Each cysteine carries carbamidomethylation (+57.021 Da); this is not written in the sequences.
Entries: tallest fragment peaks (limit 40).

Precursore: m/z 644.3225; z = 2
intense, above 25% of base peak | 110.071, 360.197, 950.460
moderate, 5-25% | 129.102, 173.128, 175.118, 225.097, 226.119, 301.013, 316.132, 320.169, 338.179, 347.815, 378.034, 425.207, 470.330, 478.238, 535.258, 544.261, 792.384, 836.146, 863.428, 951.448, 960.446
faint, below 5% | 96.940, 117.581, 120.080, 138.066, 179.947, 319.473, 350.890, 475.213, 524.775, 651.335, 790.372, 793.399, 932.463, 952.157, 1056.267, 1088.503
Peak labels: y1 175.118, y3 360.197, y4 475.213, y7 792.384, y8 863.428, y9 950.460, y10^2 544.261, b3 338.179, b4 425.207, y9-18 932.463, y10-18^2 535.258, b3-18 320.169, b5-18 478.238, a2 173.128, internal HS 225.097, immonium H 110.071, immonium F 120.080
Proposed peptide: SLHSAFGLDQGR
Conf.: 99%
Lower-ranked matches: none in contention
Modifications: none
Theoretical neutral mass: 1286.6367 Da
Precursor mass error: -4.9 ppm
Matched intensity: 72%
Protein: Aspartokinase (lysC, A0A0K2GIY5)
Taxon: Nitrospira moscoviensis
Observed mass: 1286.630 Da
Order not shown by the fragments: S1-L2, F6-L8, Q10-G11

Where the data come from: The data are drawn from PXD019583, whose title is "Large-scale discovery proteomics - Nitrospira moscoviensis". organism=Nitrospira moscoviensis. Peptides were generated by digestion with trypsin. The measurements were made on Q Exactive.